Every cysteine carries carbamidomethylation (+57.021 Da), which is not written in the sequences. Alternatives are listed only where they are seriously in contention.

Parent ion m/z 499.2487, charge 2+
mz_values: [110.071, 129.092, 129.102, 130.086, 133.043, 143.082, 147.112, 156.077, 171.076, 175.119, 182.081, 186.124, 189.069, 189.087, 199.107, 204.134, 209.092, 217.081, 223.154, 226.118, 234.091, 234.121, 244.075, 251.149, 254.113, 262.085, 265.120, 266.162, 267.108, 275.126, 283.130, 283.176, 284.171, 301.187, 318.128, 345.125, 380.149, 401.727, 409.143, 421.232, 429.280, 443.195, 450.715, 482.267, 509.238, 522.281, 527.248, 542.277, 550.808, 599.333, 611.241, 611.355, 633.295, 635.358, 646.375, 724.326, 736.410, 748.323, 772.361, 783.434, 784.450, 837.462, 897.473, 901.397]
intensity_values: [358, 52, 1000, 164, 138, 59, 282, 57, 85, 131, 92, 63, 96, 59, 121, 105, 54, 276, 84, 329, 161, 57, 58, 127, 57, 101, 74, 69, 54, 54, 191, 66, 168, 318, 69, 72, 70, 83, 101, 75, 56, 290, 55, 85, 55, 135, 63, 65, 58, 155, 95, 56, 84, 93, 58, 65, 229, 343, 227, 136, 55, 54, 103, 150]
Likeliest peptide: CTTLTHHK - 99%
Mods: only the fixed ones
Elemental formula: C41H68N14O13S
Monoisotopic mass: 996.4811 Da
Matched intensity: 38%
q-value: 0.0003
Protein match: Polycomb protein EED (EED, O75530)
Residues: 401-408
Protein's organism: Homo sapiens
Neutral mass: 996.483 Da
Ions assigned:
y(1): 147.112
y(2): 284.171
y(3): 421.232
y(4): 522.281
y(5): 635.358
y(6): 736.410
y(7): 837.462
b(2): 262.085
y(1)-H2O: 129.102
y(1)-NH3: 130.086
y(2)-H2O: 266.162
b(2)-H2O: 244.075
b(3)-H2O: 345.125
a(1): 133.043
a(2): 234.091
imm. H: 110.071

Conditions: The sample was prepared from Homo sapiens. Digestion was done with trypsin. Tandem mass spectra were obtained on Orbitrap Fusion Lumos by means of HCD fragmentation.